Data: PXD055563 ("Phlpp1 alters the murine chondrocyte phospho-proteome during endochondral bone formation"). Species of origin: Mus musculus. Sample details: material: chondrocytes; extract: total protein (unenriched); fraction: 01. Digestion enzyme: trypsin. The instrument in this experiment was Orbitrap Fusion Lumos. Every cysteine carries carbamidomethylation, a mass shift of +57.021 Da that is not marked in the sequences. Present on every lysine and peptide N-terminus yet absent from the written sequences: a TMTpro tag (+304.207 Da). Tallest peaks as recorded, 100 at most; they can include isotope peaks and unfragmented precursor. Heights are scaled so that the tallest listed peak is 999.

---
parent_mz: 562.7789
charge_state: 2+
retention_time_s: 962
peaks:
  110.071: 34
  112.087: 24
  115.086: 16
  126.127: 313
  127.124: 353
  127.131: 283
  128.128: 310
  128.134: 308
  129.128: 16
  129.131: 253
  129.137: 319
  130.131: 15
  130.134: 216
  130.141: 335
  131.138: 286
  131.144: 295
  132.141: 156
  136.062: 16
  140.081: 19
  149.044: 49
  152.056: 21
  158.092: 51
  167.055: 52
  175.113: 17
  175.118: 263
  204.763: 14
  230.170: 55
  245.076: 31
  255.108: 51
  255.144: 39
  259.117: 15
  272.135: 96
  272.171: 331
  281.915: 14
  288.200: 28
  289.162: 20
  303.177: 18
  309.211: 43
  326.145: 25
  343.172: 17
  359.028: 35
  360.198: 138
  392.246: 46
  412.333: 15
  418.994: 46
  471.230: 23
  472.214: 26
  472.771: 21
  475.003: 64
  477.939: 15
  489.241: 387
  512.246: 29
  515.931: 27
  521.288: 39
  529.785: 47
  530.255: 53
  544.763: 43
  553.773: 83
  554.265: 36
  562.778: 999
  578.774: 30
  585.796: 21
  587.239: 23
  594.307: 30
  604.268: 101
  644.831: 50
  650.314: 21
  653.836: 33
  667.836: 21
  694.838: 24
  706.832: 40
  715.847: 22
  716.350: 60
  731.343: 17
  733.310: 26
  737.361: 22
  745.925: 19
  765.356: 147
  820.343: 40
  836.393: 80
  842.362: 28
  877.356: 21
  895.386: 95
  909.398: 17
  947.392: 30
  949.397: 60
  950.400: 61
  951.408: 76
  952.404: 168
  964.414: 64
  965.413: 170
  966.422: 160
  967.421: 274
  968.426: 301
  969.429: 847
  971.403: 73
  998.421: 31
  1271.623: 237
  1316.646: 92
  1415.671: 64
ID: SEDEANR
Probability correct: 99%
Elemental formula: C38[13C]7H74N12[15N]2O19
Monoisotopic mass: 1123.5430 Da
Observed mass: 1123.543 Da
Matched peaks: 562.78 (prec++); 489.24 (y4); 127.12 (tag reporter); 130.14 (tag reporter); 129.14 (tag reporter); 126.13 (tag reporter); 128.13 (tag reporter); 128.13 (tag reporter); 131.14 (tag reporter); 131.14 (tag reporter); 127.13 (tag reporter); 175.12 (y1); 129.13 (tag reporter); 130.13 (tag reporter); 132.14 (tag reporter); 765.36 (b4); 360.20 (y3); 604.27 (y5); 272.14 (y2-NH3); 553.77 (prec-H2O++); 836.39 (b5); 158.09 (y1-NH3); 392.25 (b1); 521.29 (b2); 554.27 (prec-NH3++); 733.31 (y6); 472.21 (y4-NH3); 112.09 (imm(R-NH3)); 587.24 (y5-NH3); 471.23 (y4-H2O); 737.36 (a4); 289.16 (y2); 343.17 (y3-NH3); 129.13 (tag reporter); 130.13 (tag reporter)